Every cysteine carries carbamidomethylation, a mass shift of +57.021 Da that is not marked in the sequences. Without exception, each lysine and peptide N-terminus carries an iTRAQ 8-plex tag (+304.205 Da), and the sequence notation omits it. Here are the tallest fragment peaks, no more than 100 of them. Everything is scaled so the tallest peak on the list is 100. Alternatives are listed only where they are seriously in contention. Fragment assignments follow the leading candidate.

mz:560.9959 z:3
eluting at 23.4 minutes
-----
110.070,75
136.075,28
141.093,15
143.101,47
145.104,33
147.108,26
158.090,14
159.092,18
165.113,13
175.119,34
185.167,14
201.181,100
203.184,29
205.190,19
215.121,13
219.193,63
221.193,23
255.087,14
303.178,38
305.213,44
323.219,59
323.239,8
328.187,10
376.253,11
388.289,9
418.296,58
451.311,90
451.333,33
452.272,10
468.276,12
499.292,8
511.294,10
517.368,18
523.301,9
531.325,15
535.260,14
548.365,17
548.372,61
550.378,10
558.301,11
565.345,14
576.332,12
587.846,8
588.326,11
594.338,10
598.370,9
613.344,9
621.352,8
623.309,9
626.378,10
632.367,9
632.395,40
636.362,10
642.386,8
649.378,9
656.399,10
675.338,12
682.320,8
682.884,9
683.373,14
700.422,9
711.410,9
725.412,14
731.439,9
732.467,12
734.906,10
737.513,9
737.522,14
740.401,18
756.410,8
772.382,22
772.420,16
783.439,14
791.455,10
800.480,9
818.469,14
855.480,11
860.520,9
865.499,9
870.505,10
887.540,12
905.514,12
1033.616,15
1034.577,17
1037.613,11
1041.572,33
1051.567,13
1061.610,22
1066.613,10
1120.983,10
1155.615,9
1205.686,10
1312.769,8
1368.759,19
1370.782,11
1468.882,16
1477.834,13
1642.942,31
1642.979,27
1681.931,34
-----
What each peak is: 305.213 (cleaved tag), 418.296 (b(1)), 451.311 (y(1)), 517.368 (b(2)), 548.372 (y(2)), 632.367 (y(9)²⁺), 632.395 (b(3)), 800.480 (b(5)-H2O), 905.514 (b(6)), 1034.577 (b(7))
Candidate: LVDVSSEVPK
Estimated confidence: 90%
Other candidates: -
PTMs: only the fixed ones; Calculated monoisotopic mass: 1679.9919 Da; Mass error: -15.5 ppm; Backbone bonds with an ion: 7 of 9; Taxon: Arachis hypogaea; Precursor neutral mass: 1679.966 Da; Order taken from the database: V4-S6

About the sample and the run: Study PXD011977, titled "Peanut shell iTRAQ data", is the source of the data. Sample species: Arachis hypogaea. The sample: run type: fraction series; material: shell; extract: high-pH reversed-phase peptide fraction; itraq channels: mixed treatment conditions. Protein digestion was performed with trypsin. Source instrument: TripleTOF 5600.